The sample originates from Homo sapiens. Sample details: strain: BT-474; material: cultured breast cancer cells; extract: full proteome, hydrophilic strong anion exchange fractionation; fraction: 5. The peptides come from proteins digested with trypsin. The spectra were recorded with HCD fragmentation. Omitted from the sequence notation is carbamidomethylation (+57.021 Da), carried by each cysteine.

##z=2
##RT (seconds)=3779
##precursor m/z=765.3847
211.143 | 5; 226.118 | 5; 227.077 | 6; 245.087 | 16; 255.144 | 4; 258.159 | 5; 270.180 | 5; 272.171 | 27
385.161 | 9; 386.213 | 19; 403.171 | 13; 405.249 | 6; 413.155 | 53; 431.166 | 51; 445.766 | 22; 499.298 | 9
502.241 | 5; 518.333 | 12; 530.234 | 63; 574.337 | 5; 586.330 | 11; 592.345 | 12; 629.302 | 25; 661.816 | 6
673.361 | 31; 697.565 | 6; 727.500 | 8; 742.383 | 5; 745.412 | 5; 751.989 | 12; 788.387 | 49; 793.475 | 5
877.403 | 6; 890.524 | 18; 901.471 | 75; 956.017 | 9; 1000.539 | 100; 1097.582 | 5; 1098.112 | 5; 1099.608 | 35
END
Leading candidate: (carb)-GGSWVVIDSSINPR
Conf.: 99%
Mods: carbamylation on the N-terminus | Elemental formula: C66H104N20O22 | Calculated monoisotopic mass: 1528.7634 Da | Error: -5.6 ppm | Bond coverage: 10 of 13 | Protein's organism: Homo sapiens | Residues the ladder does not order: G1-S3, P13-R14
Fragment annotation: 1000.539 is y9; 901.471 is y8; 530.234 is b5; 413.155 is b4-H2O; 431.166 is b4; 788.387 is y7; 1099.608 is y10; 673.361 is y6; 272.171 is y2; 629.302 is b6; 386.213 is y3; 245.087 is b3; 403.171 is a4; 586.330 is y5; 499.298 is y4; 227.077 is b3-H2O; 742.383 is b7; 502.241 is a5; 255.144 is y2-NH3